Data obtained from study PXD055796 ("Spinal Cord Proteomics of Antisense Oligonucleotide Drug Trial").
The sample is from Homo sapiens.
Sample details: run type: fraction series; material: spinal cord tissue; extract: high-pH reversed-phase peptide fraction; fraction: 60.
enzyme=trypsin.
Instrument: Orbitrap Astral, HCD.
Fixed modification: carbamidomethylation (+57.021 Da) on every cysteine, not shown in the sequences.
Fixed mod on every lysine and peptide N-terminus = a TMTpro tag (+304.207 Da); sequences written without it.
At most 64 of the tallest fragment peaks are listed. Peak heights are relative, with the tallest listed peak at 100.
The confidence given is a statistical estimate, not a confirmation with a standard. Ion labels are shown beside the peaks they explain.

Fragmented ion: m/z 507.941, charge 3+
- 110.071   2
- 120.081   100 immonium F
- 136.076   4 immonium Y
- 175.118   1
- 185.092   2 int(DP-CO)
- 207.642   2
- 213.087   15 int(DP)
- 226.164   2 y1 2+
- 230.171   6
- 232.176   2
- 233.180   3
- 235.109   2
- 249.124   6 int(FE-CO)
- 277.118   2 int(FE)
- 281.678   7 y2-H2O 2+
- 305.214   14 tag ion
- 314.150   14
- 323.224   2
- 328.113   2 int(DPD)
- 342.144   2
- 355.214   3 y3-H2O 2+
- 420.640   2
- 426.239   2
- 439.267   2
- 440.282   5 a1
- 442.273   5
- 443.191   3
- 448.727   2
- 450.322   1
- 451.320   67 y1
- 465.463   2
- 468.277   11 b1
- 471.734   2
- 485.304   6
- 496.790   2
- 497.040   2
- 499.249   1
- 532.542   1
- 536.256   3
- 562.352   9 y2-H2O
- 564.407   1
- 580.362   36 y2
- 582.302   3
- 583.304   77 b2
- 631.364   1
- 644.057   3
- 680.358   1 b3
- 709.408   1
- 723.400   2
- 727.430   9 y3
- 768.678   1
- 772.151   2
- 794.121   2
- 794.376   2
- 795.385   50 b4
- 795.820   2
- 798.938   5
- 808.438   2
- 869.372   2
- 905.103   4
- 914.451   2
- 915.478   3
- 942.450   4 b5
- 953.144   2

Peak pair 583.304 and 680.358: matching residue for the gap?
The separation is 97.054, consistent with proline (P) at residue mass 97.053.

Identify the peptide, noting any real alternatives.
1) YDPDFEK [98%]

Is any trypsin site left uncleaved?
There are none.

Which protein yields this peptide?
Glutathione S-transferase Mu 5 (GSTM5, P46439), residues 116 to 122; the same sequence is also encoded elsewhere (other genes: 1).

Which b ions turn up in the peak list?
b1, b2, b3, b4 and b5.